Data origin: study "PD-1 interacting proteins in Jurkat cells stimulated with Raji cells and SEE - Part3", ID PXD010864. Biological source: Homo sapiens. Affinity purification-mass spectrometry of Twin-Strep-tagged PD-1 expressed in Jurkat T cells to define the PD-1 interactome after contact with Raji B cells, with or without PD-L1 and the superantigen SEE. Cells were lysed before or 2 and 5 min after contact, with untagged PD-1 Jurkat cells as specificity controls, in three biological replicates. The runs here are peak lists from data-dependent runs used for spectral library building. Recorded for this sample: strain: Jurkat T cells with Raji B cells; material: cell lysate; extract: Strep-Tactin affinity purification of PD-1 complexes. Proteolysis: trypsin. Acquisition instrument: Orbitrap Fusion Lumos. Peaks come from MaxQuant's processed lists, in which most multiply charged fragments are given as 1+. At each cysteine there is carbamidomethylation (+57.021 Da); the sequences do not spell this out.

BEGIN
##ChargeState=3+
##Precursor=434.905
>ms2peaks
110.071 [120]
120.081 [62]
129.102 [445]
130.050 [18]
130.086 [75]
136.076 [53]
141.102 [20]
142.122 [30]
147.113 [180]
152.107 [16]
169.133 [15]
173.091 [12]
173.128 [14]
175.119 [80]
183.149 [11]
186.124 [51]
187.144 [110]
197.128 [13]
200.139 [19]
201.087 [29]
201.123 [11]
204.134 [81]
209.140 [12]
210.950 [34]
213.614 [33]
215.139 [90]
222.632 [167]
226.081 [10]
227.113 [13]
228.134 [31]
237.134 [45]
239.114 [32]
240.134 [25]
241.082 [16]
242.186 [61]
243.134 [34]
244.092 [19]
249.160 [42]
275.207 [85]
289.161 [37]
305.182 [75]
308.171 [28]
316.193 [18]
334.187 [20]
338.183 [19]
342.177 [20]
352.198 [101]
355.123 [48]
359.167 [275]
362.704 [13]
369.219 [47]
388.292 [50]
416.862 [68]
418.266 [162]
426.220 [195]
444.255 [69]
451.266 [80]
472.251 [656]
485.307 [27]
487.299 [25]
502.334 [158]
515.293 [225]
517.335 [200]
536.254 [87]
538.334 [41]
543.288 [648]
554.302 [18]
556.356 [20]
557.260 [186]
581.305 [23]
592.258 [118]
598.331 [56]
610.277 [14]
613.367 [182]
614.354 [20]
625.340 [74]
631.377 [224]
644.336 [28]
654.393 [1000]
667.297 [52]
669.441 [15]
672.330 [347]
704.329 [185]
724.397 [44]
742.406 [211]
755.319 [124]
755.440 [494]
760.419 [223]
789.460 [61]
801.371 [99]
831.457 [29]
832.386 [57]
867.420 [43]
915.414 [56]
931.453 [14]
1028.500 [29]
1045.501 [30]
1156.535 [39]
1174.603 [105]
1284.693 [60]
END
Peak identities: 147.11 y1; 275.21 y2; 388.29 y3; 502.33 y4; 631.38 y5; 316.19 y5^2; 760.42 y6; 831.46 y7; 359.17 b3; 472.25 b4; 543.29 b5; 672.33 b6; 801.37 b7; 915.41 b8; 1028.50 b9; 129.10 y1-H2O; 130.09 y1-NH3; 485.31 y4-NH3; 613.37 y5-H2O; 614.35 y5-NH3; 742.41 y6-H2O; 227.11 b2-NH3; 444.26 a4; 515.29 a5; 644.34 a6
Likeliest peptide: SRDLAEENLKK - 0.99
PTMs: none; Cleavages seen: 8 of 10; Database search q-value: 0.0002; Organism: Homo sapiens; Precursor neutral mass: 1301.693 Da; Stretches of unproven order: S1-D3